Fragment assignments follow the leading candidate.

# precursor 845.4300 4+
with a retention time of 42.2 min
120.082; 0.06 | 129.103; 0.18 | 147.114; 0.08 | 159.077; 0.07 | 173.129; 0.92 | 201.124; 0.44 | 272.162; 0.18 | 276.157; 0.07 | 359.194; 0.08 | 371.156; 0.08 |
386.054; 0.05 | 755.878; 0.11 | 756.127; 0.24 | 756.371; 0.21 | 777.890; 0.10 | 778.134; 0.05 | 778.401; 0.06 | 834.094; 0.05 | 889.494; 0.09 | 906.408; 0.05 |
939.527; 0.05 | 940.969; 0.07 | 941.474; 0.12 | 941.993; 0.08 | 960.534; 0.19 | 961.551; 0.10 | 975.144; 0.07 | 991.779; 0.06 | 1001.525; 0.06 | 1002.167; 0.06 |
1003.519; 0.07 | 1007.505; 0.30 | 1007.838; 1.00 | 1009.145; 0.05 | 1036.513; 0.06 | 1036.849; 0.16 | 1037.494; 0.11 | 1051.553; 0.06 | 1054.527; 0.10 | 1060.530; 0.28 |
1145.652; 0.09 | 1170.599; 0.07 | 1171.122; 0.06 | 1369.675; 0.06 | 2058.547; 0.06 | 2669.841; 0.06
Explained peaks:
- y1, 147.114
- y2, 276.157
- y9, 889.494
- y10, 960.534
- y12, 1145.652
- y19++, 940.969
- y23++, 1170.599
- y28+++, 975.144
- y29+++, 1007.505
- y30+++, 1036.513
- b2, 201.124
- b3, 272.162
- b4, 359.194
- b30+++, 1002.167
- y1-H2O, 129.103
- a2, 173.129
- int AS, 159.077
- int SPGE, 371.156
- immonium F, 120.082
- y19++ M+1, 941.474
- y29+++ M+1, 1007.838
- y30+++ M+1, 1036.849
Matches:
1. SIASPGESYFSMIKGMDDVFAGKAATVSGVVEK 0.90
Calculated mass: 3377.6523 Da
Intensity explained: 67%
Protein's organism: Acididesulfobacillus acetoxydans
Order not fixed by the main ion series: S1-I2, G6-F10, S11-K14, G15-A21, G22-K23, A25-V30

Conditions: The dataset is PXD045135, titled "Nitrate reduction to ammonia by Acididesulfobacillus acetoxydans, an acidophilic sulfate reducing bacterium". The sample was sourced from Acididesulfobacillus acetoxydans. Sample conditions: strain: DSM 29876; material: cells; medium: anoxic basal medium with glycerol and yeast extract; time: mid-exponential phase; treatment: nitrate as electron acceptor (20 mM nitrate). The digest was prepared with trypsin. Which instrument and fragmentation? Orbitrap Exploris 480 and HCD.